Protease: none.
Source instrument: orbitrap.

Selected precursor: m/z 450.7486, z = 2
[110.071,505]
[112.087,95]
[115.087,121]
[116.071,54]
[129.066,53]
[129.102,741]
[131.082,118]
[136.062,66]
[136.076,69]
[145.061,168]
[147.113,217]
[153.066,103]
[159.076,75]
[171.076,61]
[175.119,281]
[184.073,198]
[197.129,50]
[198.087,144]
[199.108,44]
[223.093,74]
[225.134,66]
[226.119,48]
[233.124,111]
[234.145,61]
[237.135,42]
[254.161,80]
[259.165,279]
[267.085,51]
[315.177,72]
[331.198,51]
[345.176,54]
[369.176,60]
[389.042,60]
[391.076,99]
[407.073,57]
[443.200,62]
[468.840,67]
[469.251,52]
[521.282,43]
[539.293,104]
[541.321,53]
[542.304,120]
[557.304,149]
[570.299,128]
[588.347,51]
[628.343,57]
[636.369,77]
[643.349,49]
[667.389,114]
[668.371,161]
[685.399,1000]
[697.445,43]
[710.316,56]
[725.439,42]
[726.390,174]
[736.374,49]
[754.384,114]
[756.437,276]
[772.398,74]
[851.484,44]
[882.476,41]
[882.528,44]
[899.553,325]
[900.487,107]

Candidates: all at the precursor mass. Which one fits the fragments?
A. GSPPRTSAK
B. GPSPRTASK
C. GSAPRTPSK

C fits best.

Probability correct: 99%
Interpreted peaks:
- y1, 147.11
- y2, 234.15
- y3, 331.20
- y5, 588.35
- y6, 685.40
- y7, 756.44
- b2, 145.06
- b5, 469.25
- b6, 570.30
- b8, 754.38
- y1-H2O, 129.10
- y6-H2O, 667.39
- y6-NH3, 668.37
- b3-H2O, 198.09
- b8-H2O, 736.37
- a6, 542.30
- a8, 726.39
- p, 900.49
- internal-PRTPS, 539.29
- immonium R-NH3, 112.09